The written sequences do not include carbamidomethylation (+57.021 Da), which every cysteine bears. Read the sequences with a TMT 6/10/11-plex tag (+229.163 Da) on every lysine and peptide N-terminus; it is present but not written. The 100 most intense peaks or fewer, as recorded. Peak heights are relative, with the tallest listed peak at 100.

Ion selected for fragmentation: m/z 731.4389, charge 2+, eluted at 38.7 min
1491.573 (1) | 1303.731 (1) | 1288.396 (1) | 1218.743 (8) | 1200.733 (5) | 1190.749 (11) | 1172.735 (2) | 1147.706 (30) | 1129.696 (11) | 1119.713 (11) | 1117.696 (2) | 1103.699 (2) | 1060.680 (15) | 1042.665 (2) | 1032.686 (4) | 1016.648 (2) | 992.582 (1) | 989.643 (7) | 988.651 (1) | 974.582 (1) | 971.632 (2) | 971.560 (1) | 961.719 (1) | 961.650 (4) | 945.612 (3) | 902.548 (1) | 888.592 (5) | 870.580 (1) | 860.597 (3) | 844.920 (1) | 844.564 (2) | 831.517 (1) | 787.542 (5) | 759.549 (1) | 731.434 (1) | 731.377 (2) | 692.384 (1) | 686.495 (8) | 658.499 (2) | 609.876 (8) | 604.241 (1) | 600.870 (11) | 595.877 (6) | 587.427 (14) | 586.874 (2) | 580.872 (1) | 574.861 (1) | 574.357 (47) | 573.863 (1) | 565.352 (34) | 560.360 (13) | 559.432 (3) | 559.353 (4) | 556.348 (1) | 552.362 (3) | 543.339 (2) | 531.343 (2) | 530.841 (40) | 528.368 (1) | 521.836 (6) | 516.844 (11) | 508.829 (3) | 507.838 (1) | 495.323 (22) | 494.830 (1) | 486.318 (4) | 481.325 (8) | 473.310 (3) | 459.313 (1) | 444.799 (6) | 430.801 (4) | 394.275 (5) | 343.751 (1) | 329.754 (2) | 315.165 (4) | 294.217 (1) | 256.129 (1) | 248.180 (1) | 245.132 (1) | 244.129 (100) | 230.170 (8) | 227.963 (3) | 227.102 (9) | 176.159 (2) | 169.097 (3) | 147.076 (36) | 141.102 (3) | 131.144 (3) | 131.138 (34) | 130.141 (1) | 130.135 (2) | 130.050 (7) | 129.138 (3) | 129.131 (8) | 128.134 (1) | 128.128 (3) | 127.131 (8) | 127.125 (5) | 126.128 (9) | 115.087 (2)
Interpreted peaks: 147.076 = y1 +Q, 244.129 = y2 +P, 315.165 = y3 +A, 587.427 = b1 +K, 686.495 = b2 +V, 787.542 = b3 +T, 888.592 = b4 +T, 989.643 = b5 +T, 495.323 = b5++, 1060.680 = b6 +A, 530.841 = b6++, 1147.706 = b7 +S, 574.357 = b7++, 1218.743 = b8 +A, 609.876 = b8++, 227.102 = y2-NH3, 870.580 = b4-H2O, 971.632 = b5-H2O, 486.318 = b5-H2O++, 1042.665 = b6-H2O, 521.836 = b6-H2O++, 1129.696 = b7-H2O, 565.352 = b7-H2O++, 1200.733 = b8-H2O, 600.870 = b8-H2O++, 559.432 = a1, 658.499 = a2, 759.549 = a3, 860.597 = a4, 1032.686 = a6, 1119.713 = a7, 1190.749 = a8, 731.434 = p++, 141.102 = internal AP-CO, 169.097 = internal AP, 256.129 = internal SAP, 230.170 = intact tag, 126.128 = reporter, 127.125 = reporter, 127.131 = reporter, 128.128 = reporter, 128.134 = reporter, 129.131 = reporter, 129.138 = reporter, 130.135 = reporter, 130.141 = reporter, 131.138 = reporter, 131.144 = reporter, 245.132 = y2 13C, 531.343 = b6++ 13C, 574.861 = b7++ 13C
Ranked matches:
1. KVTTTASAPQ	very strong
Modifications: only the fixed ones; Theoretical neutral mass: 1460.8604 Da; Precursor mass error: +1.9 ppm; Cleavages seen: 9 of 9; Precursor neutral mass: 1460.863 Da; Order not shown by the fragments: none

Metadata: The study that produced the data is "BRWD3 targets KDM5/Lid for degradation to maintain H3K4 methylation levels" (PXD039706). The sample analysed here came from Drosophila melanogaster. Experimental condition: material: embryos; time: 18-24 h after egg laying; extract: anti-HA immunoprecipitation; mixed conditions: BRWD3-HA IP and Oregon-R control IP, 3 replicates each. The digestion used trypsin. Peptides were fragmented with HCD and the spectra were recorded on Orbitrap Fusion.